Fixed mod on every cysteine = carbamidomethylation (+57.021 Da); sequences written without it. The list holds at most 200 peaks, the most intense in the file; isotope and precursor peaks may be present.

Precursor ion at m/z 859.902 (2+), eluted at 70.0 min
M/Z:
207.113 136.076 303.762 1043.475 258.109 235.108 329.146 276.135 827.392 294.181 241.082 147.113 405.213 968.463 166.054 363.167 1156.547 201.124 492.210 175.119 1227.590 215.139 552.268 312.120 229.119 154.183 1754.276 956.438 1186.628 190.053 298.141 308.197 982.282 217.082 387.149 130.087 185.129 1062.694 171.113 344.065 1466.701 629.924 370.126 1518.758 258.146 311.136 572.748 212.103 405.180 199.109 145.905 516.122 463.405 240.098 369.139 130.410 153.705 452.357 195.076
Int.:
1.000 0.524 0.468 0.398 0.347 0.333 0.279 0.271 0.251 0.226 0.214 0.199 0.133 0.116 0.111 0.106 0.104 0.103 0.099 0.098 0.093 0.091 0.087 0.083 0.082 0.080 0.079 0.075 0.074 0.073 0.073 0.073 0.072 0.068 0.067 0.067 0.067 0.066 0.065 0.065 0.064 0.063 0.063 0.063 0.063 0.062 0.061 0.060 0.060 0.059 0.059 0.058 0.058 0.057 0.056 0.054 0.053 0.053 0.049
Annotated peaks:
a2 207.11
y8 1043.48
internal-QE 258.11
b2 235.11
internal-QEA 329.15
internal-FQ 276.14
y6 827.39
y2 294.18
y1 147.11
y3-H2O 405.21
b3 363.17
y9 1156.55
internal-LS 201.12
b4 492.21
y10 1227.59
y4 552.27
y7 956.44
internal-SE 217.08
internal-QEE 387.15
y1-NH3 130.09
internal-AL 185.13
internal-QEA-H2O 311.14
internal-FQE 405.18
internal-QE-H2O 240.10
internal-QEE-H2O 369.14
Putative IDs:
#1 SFQEALSEFQEEFK [0.99]
PTMs: none; Formula: C78H111N17O27; Theoretical neutral mass: 1717.7835 Da; Organism: Equus caballus

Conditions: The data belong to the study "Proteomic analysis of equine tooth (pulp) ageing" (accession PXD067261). Taxonomy: Equus caballus. Sample conditions: material: dental pulp of cheek tooth; extract: guanidine hydrochloride extract. Enzyme: trypsin. Run on Q Exactive HF.